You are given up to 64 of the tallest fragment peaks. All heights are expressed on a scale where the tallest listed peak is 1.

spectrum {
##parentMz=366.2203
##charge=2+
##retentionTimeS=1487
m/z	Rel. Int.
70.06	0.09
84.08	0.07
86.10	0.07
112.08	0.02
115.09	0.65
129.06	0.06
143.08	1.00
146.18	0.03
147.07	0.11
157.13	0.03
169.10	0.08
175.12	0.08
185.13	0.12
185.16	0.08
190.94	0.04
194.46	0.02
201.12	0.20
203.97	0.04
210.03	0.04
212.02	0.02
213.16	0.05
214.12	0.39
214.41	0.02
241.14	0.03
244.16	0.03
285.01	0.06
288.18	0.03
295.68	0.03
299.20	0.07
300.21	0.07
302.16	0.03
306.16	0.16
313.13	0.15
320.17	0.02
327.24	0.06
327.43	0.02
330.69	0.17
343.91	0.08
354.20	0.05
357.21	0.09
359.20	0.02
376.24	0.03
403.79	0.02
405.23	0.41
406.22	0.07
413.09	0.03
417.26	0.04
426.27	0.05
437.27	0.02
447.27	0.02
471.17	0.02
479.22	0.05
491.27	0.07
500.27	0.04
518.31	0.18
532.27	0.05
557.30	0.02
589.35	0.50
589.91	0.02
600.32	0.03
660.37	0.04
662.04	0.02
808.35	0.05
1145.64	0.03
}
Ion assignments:
b2	143.08
a2	115.09
y5	589.35
y3	405.23
b3	214.12
y4	518.31
y6^2+	330.69
y2	306.16
internal AI	185.13
precursor-H2O^2+	357.21
y1	175.12
imm L/I	86.10
b5	426.27
y6	660.37
b6	557.30
Hits:
1. AAAIVMR (prob. 0.90)
Calculated mass: 730.4160 Da
Error: +13.7 ppm
Matched intensity: 62%
Bonds covered: 6 of 6
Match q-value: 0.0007
Observed mass: 730.426 Da

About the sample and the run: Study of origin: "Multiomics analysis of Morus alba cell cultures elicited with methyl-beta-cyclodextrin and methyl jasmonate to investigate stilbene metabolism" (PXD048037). The analysed material came from Morus alba. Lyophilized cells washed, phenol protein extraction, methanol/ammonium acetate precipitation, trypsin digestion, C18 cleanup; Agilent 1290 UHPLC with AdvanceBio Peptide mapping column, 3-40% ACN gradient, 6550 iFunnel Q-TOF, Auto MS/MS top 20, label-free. Conditions of this sample: material: suspension culture cells; extract: total protein, phenol extraction, tryptic digest; time: 48 h. For digestion, trypsin was used. The mass spectrometer used was 6550 iFunnel Q-TOF LC/MS, with CID as the fragmentation method.